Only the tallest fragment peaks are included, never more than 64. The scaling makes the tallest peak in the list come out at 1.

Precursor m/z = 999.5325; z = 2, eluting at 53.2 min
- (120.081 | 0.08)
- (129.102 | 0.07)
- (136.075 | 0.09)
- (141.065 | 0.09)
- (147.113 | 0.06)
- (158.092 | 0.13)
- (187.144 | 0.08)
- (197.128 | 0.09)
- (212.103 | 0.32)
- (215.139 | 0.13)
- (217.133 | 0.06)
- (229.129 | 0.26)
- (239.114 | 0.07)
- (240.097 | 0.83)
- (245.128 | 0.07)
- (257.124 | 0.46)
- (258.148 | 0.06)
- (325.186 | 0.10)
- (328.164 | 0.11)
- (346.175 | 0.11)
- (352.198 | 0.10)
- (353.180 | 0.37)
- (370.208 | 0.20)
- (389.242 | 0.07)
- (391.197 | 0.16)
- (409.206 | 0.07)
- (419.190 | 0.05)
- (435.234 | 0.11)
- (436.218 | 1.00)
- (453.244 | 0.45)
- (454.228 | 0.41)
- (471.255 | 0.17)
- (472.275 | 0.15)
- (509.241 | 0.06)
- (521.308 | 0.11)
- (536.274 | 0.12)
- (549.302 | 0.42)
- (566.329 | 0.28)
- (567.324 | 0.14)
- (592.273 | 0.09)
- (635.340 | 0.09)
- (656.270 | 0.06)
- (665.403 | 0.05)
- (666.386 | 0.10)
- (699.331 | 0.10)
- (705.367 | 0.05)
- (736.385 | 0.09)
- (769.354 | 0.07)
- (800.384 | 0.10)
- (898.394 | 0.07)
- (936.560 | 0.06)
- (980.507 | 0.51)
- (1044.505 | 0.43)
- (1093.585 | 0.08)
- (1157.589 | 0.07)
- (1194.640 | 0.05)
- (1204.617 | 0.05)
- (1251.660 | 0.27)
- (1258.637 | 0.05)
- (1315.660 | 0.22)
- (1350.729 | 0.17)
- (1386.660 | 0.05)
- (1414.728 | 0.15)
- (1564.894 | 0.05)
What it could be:
  (cam)-QALTIVGTLPFTYM(ox)LEK (confidence 0.25)
Observed mass: 1997.050 Da
Peak identities: F immonium = 120.081; y1-H2O = 129.102; Y immonium = 136.075; y1 = 147.113; a1 = 158.092; int LT-CO = 187.144; int LT-H2O = 197.128; int LT = 215.139; int PF-CO = 217.133; a2 = 229.129; b2-H2O = 239.114; b2-NH3 = 240.097; int PF = 245.128; b2 = 257.124; int PFT-H2O = 328.164; int PFT = 346.175; b3-H2O = 352.198; b3-NH3 = 353.180; b3 = 370.208; y3 = 389.242; b4-H2O = 453.244; b4-NH3 = 454.228; b4 = 471.255; y4-CH4SO = 472.275; int PFTY = 509.241; y4 = 536.274; b5-H2O = 566.329; y5-CH4SO = 635.340; int PFTYM(ox) = 656.270; b6-H2O = 665.403; b6-NH3 = 666.386; y5 = 699.331; y6-CH4SO = 736.385; int PFTYM(ox)L = 769.354; y6 = 800.384; y8-CH4SO = 980.507; y8 = 1044.505; y9-CH4SO = 1093.585; y9 = 1157.589; y10-CH4SO = 1194.640; y11-CH4SO = 1251.660; y10 = 1258.637; y11 = 1315.660; y12-CH4SO = 1350.729; y12 = 1414.728

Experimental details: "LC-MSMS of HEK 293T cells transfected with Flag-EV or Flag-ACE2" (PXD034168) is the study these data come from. The sample was sourced from Homo sapiens. Recorded for this sample: strain: HEK293T; material: cell lysate; genotype: Flag-ACE2 overexpression; treatment: bait: Flag-ACE2; extract: anti-FLAG M2 immunoprecipitation, whole gel lane. Proteins were digested with trypsin. The spectra come from Q Exactive HF, and fragmentation was by HCD.